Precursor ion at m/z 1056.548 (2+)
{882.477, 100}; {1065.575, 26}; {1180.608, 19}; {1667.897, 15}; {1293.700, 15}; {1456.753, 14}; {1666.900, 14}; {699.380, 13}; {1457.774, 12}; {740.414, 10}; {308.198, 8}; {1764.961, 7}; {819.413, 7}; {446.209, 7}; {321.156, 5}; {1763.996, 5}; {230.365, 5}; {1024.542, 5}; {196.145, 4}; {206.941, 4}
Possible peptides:
- SGGFPPLYIDPIDFAALYR, high, 90%
Theoretical neutral mass: 2111.0728 Da; Intensity explained: 86%; Cleavages seen: 7 of 18; Precursor neutral mass: 2111.081 Da; Order taken from the database: S1-F4, P6-L7, P11-D13, F14-R19
Fragment matches: 882.477 (y15++), 1065.575 (y9), 1180.608 (y10), 1667.897 (y14 13C), 1293.700 (y11), 1456.753 (y12), 1666.900 (y14), 699.380 (int(PPLYID)), 740.414 (y6), 308.198 (int(PPL)), 819.413 (b8), 446.209 (b5), 321.156 (y2-NH3)

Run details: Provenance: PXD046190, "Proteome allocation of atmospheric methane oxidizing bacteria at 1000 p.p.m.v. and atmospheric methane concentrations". Species in the dataset: Methylocystis rosea SV97 and Methylocapsa palsarum. Sample details: strain: MG08; material: cells from filter culture. Protease used: trypsin. Measured on Orbitrap Exploris 480 (HCD).